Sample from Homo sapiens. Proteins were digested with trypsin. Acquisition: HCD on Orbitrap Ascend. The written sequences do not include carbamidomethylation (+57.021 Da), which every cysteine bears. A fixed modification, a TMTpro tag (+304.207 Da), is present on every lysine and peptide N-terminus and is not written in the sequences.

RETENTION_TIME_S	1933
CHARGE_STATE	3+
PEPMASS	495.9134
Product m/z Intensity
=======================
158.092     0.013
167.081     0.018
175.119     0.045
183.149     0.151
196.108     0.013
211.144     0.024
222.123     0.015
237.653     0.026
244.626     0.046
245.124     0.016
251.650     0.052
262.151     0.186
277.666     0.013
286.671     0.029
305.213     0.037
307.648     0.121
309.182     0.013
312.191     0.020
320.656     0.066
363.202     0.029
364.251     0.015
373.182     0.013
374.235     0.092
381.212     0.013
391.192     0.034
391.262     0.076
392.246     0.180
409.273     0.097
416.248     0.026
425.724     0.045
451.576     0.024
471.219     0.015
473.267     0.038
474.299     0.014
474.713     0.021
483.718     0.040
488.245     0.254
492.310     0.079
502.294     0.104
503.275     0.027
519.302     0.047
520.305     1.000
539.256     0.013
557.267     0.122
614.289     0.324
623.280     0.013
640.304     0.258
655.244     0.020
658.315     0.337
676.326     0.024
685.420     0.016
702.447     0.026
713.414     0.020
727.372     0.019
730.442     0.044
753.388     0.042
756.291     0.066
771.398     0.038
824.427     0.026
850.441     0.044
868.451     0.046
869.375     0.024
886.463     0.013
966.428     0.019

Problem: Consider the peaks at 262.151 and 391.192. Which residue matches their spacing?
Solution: The difference is 129.041, which corresponds to glutamate (E), residue mass 129.043.

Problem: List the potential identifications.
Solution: SQPLTS(ph)PESR (near certain)

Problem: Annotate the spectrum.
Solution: 158.09 (y_1-NH3), 175.12 (y_1), 183.15 (int. PL-CO), 211.14 (int. PL), 244.63 (y_4²⁺), 245.12 (y_2-NH3), 262.15 (y_2), 305.21 (intact tag), 312.19 (int. PLT), 364.25 (a_1), 373.18 (y_3-H2O), 391.19 (y_3), 392.25 (b_1), 471.22 (y_4-NH3), 474.71 (y_8-H2O²⁺), 483.72 (y_8²⁺), 488.25 (y_4), 492.31 (a_2), 502.29 (b_2-H2O), 503.28 (b_2-NH3), 520.31 (b_2), 557.27 (y_5-H3PO4), 655.24 (y_5), 658.32 (y_6-H3PO4), 702.45 (a_4), 713.41 (b_4-NH3), 730.44 (b_4), 756.29 (y_6), 771.40 (y_7-H3PO4), 868.45 (y_8-H3PO4), 869.38 (y_7), 966.43 (y_8)

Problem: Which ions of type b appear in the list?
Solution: b1, b2 and b4.

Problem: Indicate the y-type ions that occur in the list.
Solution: y1, y2, y3, y4, y5, y6, y7 and y8.

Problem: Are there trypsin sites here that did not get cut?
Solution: No missed cleavages.